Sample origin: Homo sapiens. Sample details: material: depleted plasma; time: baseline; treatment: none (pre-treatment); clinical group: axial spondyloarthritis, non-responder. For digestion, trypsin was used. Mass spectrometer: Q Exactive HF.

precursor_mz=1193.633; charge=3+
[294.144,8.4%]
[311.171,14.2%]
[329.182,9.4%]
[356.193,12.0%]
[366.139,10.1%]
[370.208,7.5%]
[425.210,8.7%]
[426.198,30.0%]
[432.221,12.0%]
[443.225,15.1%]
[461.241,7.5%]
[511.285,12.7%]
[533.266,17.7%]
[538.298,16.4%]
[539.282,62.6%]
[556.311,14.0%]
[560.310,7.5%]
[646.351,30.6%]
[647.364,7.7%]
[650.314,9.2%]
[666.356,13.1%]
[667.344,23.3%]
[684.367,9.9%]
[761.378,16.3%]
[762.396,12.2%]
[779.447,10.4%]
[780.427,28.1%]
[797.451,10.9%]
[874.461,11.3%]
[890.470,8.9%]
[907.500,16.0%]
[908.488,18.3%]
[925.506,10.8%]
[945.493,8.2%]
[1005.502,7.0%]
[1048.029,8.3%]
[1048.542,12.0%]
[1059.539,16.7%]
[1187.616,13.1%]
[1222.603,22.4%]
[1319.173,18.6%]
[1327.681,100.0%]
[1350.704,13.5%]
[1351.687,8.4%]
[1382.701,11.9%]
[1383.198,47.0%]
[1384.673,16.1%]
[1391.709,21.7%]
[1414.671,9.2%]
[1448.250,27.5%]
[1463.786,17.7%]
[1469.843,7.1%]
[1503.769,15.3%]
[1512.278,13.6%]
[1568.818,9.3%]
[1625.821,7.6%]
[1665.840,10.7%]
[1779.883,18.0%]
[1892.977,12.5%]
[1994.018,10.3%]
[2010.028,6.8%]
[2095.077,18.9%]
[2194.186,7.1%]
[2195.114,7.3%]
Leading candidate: QTVNLQLQPYSLVTTLNSDLKYNALDLTNNGK [99%]
Modified residues: none; Calculated monoisotopic mass: 3577.8628 Da; Backbone bonds with an ion: 21 of 31; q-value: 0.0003; Protein match: Apolipoprotein B-100 (APOB, P04114); Position in protein: 1782-1813; Organism: Homo sapiens; Stretches of unproven order: Q1-V3, P9-V13, S18-D19, N29-K32
Ions assigned: b3-H2O 311.171; b3 329.182; int. NLQ 356.193; int. QLQ 370.208; b4-H2O 425.210; b4-NH3 426.198; y4 432.221; b4 443.225; int. PYSL 461.241; y5 533.266; b5-H2O 538.298; b5-NH3 539.282; b5 556.311; int. PYSLV 560.310; y6 646.351; b6-H2O 666.356; b6-NH3 667.344; b6 684.367; y7 761.378; b7-H2O 779.447; b7-NH3 780.427; b7 797.451; y8 874.461; b8-H2O 907.500; b8-NH3 908.488; b8 925.506; y9 945.493; y19++ 1048.029; y10 1059.539; precursor-H2O+++ 1187.616; y11 1222.603; y24-NH3++ 1319.173; y24++ 1327.681; y12 1350.704; y25-H2O++ 1382.701; y25-NH3++ 1383.198; y25++ 1391.709; y26++ 1448.250; y13 1463.786; y27-NH3++ 1503.769; y27++ 1512.278; y28++ 1568.818; y29++ 1625.821; y15 1665.840; y16 1779.883; y17 1892.977; y18 1994.018; y19 2095.077